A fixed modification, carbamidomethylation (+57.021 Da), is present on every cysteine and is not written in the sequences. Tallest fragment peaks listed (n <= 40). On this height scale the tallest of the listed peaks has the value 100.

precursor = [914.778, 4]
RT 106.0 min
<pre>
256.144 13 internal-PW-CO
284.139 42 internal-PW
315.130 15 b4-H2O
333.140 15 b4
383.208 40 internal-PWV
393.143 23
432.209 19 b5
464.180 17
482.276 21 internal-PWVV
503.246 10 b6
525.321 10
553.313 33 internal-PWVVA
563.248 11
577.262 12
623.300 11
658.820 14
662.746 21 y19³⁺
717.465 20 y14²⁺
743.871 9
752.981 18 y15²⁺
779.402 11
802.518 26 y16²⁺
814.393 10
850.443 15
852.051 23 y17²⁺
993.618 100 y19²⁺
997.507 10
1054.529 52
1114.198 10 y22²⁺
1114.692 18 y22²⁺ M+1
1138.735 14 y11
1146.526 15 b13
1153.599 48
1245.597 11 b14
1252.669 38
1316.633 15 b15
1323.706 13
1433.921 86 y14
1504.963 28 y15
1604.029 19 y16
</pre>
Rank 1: SSSAVATGEVAEGVALGALPWVVAPVVALAALRPVISK
Conf.: 90%
Elemental formula: C167H279N43O48; Bonds covered: 13 of 37; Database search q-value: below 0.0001; Taxon: Ectocarpus siliculosus; Order not shown by the fragments: S1-A4, T7-G13, G17-L19, P20-W21, P25-V27, A28-K38

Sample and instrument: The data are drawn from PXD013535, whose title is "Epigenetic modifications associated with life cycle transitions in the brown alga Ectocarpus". Origin (species): Ectocarpus siliculosus. The sample: strain: Ec32; material: histones from isolated nuclei; extract: acid-extracted histones, SDS-PAGE gel band, protease digest. The protein sample was treated with trypsin for digestion. Setup: Q Exactive HF-X, HCD.